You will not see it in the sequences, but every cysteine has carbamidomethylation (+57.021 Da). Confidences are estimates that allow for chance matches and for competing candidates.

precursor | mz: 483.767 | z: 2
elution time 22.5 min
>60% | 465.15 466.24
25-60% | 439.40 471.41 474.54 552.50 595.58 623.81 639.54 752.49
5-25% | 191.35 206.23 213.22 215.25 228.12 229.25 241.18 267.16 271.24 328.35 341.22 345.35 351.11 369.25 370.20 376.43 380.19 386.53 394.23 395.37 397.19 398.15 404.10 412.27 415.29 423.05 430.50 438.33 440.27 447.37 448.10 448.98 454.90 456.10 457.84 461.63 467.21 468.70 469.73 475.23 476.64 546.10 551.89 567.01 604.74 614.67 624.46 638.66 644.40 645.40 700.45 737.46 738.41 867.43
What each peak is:
341.22 → y_3 +PPK
552.50 → y_5 +PN
639.54 → y_6 +S
752.49 → y_7 +L
867.43 → y_8 +D
215.25 → b_2 +VD
328.35 → b_3 +L
415.29 → b_4 +S
438.33 → y_4-NH3
397.19 → b_4-H2O
474.54 → precursor-H2O 2+
Match: VDLSPNPPK (confident)
PTMs: none; Intensity explained: 19%; Cleavages seen: 5 of 8; Precursor neutral mass: 965.519 Da; Residues whose order the peaks leave open: P5-N6, P7-K9

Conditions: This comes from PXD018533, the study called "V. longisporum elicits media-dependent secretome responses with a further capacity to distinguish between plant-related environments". Organism(s): Verticillium longisporum. The study compares the secreted proteins (exoproteome) of the vascular plant pathogen Verticillium longisporum grown in different media, including non-plant media, pectin-rich simulated xylem medium and xylem sap extracted from Brassica napus. Pre-grown mycelium was shifted into each medium for four days, and supernatant proteins were analysed by gel-based label-free LC-MS/MS. The sample: strain: Vl43; material: culture supernatant (exoproteome); medium: simulated xylem medium; time: 4 days in test medium after 4 days pre-culture. The proteins underwent trypsin digestion. The peptide ions were fragmented by CID; the mass spectrometer was LTQ Orbitrap Velos. Fragment tolerance: 0.5 m/z.